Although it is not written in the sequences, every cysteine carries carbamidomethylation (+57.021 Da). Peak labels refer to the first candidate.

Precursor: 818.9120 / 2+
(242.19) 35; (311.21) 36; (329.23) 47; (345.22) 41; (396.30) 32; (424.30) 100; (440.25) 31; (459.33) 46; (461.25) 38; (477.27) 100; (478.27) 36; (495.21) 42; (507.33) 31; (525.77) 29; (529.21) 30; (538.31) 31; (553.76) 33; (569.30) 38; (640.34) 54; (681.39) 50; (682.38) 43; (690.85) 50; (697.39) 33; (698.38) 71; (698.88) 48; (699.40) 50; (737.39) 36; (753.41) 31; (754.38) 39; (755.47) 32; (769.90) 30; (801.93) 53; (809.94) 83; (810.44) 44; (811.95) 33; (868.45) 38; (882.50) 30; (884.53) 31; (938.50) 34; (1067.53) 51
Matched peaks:
* 242.19 = b2
* 311.21 = b3-H2O
* 329.23 = b3
* 424.30 = b4-H2O
* 477.27 = y4
* 478.27 = y4 iso1
* 640.34 = y5
* 681.39 = b6-H2O
* 698.38 = y12++
* 754.38 = y6
* 809.94 = p-H2O++
* 938.50 = y8
* 1067.53 = y9
Interpretation: LQSLQEALNYSNEK
How sure: 99%
Modified residues: none | Monoisotopic mass: 1635.8104 Da | Precursor mass error: -0.6 ppm | Backbone bonds with an ion: 7 of 13 | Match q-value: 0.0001 | Source protein: NAP1-binding protein (NBP1, P52919) | Observed mass: 1635.809 Da | Stretches of unproven order: L1-Q2, L4-Q5, A7-L8, S11-K14

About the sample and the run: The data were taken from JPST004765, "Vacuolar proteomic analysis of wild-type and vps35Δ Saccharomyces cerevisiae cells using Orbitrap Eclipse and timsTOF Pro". The analysed material came from Saccharomyces cerevisiae. Recorded for this sample: strain: BY4741; material: isolated vacuoles; genotype: vps35 deletion; time: stationary phase. The proteins had been digested by trypsin. Fragment masses are of low resolution, good to about 0.5 m/z.